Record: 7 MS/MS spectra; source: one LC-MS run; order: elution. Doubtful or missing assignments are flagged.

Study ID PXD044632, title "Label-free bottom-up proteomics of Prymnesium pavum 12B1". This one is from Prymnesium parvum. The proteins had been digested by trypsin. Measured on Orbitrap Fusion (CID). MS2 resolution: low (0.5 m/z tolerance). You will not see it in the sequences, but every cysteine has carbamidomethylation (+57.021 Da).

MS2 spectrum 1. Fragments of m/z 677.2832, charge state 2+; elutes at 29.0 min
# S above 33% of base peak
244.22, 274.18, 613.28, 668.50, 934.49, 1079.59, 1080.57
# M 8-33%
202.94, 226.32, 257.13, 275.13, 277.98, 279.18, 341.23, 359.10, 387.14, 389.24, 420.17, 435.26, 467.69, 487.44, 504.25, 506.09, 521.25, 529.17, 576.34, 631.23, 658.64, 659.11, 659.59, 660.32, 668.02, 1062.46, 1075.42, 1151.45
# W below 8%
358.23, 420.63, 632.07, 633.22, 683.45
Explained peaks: 934.49 = y8, 613.28 = b6-18, 668.50 = precursor-18(2+), 279.18 = y2, 1151.45 = y10, 1075.42 = b10, 420.17 = b4, 435.26 = y3, 631.23 = b6, 467.69 = y8(2+), 576.34 = y10(2+)
Plausible peptides: {"TTGCPNGCARPY": 0.99}
Calculated monoisotopic mass: 1352.5602 Da | Share of listed intensity explained: 37% | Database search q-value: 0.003 | Precursor neutral mass: 1352.552 Da

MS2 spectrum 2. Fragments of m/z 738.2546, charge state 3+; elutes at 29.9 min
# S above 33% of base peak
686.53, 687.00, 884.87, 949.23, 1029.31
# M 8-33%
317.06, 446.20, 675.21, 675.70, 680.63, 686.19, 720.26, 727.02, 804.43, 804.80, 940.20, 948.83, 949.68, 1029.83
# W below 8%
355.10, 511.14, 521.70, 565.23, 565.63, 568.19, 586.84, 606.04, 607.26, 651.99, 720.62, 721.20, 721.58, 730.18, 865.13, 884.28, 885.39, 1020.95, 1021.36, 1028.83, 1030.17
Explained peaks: 686.53 = y17(3+), 1029.31 = y17(2+), 949.23 = y16(2+), 675.70 = y12(2+), 317.06 = b3, 940.20 = y16-18(2+) or y16-17(2+), 804.43 = y14(2+), 446.20 = b4, 884.28 = y15(2+), 521.70 = y9(2+), 565.23 = y10(2+)
Plausible peptides: {"GVCECEEGYSGDDCSHHSQ": 0.90}
Calculated monoisotopic mass: 2211.7528 Da | Share of listed intensity explained: 49% | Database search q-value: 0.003 | Precursor neutral mass: 2211.742 Da

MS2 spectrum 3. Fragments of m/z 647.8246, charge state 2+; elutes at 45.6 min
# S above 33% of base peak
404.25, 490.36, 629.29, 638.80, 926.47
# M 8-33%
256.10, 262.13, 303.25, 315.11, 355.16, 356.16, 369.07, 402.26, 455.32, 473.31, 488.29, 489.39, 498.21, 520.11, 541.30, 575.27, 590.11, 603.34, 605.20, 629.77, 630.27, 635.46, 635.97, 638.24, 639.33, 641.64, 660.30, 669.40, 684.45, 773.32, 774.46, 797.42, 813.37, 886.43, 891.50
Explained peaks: 638.80 = precursor-18(2+), 926.47 = y7, 404.25 = y3, 797.42 = y6, 541.30 = y4, 669.40 = y5, 891.50 = b7, 498.21 = b4, 256.10 = b2, 303.25 = y2
Plausible peptides: {"[Formyl]-NILEQQHTQR": 0.85}
Calculated monoisotopic mass: 1293.6426 Da | Share of listed intensity explained: 33% | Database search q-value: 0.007 | Precursor neutral mass: 1293.635 Da

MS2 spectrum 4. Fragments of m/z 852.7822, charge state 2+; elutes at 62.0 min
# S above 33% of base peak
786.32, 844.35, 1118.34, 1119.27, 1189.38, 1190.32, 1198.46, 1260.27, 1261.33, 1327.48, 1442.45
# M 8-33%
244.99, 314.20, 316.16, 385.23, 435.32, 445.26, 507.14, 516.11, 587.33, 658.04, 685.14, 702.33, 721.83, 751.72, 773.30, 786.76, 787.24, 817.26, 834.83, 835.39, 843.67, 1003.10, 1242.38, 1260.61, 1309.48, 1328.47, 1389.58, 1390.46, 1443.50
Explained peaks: 1118.34 = y9, 1189.38 = y10, 1260.27 = y11, 1190.32 = y10 isotope, 1327.48 = b12, 1442.45 = b13, 1119.27 = y9 isotope, 1198.46 = b11, 445.26 = b4, 587.33 = b6, 843.67 = precursor-18(2+), 1389.58 = y12, 507.14 = y4, 1443.50 = b13 isotope, 773.30 = y6, 1328.47 = b12 isotope, 316.16 = b3, 817.26 = b8, 702.33 = b7, 1309.48 = b12-18, 1242.38 = y11-18
Plausible peptides: {"MALEAADDDDEEDED with a sodium ion in place of a proton (+21.982 Da); the site is not settled": 0.90}
Precursor neutral mass: 1703.550 Da

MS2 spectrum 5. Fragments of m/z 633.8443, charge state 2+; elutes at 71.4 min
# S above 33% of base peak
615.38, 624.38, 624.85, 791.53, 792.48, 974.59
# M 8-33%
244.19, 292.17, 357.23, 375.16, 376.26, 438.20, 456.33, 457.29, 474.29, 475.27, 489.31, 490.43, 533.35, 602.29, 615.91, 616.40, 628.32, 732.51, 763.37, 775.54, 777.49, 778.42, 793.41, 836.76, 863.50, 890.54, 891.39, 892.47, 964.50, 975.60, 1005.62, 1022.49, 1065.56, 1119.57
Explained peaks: 624.38 = precursor-18(2+), 615.38 = b5-18, 974.59 = y8, 244.19 = y2, 1022.49 = b8, 292.17 = b2, 975.60 = y8 isotope, 732.51 = y6, 357.23 = y3, 1005.62 = b8-17, 1119.57 = b9
Plausible peptides: {"YQNQVYLLPK picked at isotope +1": 0.30, "SLTTAYPGVDIK picked at isotope +2": 0.20}
Precursor neutral mass: 1265.674 Da (M+1 peak)

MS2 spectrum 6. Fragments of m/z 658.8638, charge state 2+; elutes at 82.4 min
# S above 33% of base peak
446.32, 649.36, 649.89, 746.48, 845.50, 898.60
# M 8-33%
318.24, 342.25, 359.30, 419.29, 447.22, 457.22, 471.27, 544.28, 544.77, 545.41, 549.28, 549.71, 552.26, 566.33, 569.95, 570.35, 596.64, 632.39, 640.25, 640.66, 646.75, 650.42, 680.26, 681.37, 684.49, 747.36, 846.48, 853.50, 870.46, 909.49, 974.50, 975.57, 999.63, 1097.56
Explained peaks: 649.36 = precursor-18(2+), 746.48 = y7, 446.32 = y4, 845.50 = y8, 570.35 = b5, 471.27 = b4, 747.36 = y7 isotope, 544.28 = y10(2+), 974.50 = y9, 846.48 = y8 isotope, 545.41 = y5, 870.46 = b8, 342.25 = b3, 632.39 = y6, 359.30 = y3, 975.57 = y9 isotope, 447.22 = y4 isotope, 552.26 = b5-18, 853.50 = b8-17, 684.49 = b6
Plausible peptides: {"LDLEVNSVSIAR picked at isotope +1": 0.99}
Calculated monoisotopic mass: 1314.7143 Da | Share of listed intensity explained: 56% | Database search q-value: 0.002 | Precursor neutral mass: 1315.713 Da (M+1 peak)

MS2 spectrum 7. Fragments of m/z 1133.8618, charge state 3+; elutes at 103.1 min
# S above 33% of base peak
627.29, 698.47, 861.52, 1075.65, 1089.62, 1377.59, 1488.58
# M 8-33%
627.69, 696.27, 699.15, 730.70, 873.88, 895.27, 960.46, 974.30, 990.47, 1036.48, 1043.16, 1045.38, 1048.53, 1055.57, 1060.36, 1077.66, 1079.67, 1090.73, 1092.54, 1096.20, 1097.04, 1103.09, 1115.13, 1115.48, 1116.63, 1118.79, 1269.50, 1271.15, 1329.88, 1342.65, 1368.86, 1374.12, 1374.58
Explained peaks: 861.52 = y8, 698.47 = y7, 627.29 = y6, 1075.65 = y10, 1377.59 = b27-18(2+), 1269.50 = b25(2+), 1271.15 = y24(2+), 1374.58 = b14, 960.46 = y9 or y18-18(2+)
Plausible peptides: {"AITVGSSEIDDQASSFSNSGPCLDVYAPGGQIR picked at isotope +1": 0.60}
Precursor neutral mass: 3398.564 Da (M+1 peak)